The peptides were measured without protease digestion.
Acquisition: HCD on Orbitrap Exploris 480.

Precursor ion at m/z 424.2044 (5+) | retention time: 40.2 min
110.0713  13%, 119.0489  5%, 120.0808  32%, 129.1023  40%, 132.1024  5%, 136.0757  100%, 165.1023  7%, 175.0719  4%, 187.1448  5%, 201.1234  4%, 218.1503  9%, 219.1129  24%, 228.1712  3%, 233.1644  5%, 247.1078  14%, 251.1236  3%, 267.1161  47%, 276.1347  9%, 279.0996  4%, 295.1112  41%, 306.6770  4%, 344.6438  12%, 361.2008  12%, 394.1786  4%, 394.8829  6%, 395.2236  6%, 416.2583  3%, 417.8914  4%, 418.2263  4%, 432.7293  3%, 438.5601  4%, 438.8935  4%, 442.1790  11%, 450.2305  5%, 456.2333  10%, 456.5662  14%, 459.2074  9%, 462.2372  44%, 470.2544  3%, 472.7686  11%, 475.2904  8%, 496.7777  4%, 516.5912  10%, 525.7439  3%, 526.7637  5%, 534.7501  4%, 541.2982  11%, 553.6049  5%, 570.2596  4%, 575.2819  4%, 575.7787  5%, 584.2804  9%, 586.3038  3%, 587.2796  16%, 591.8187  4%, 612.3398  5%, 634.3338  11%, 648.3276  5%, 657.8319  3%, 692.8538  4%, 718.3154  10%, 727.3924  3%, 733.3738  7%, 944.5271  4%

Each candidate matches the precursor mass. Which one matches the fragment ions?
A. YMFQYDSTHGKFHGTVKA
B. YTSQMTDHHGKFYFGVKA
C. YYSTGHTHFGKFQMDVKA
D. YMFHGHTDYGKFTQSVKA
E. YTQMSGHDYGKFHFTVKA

The answer is A. The matched b and y ions number 15 for A, 1 for B, 1 for C, 3 for D and 1 for E.

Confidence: very high
Fragment ions: 110.07 [imm. H] | 120.08 [imm. F] | 136.08 [imm. Y] | 201.12 [y2-NH3+] | 218.15 [y2+] | 228.17 [int(VK)] | 267.12 [a2+] | 276.13 [int(FQ)] | 279.10 [int(YD)] | 295.11 [b2+] | 306.68 [y6++] | 361.20 [y10+++] | 394.88 [y11+++] | 442.18 [b3+] | 462.24 [y13+++] | 472.77 [y9++] | 475.29 [y5+] | 516.59 [y14+++] | 541.30 [y10++] | 591.82 [y11++] | 612.34 [y6+] | 692.85 [y13++] | 944.53 [y9+]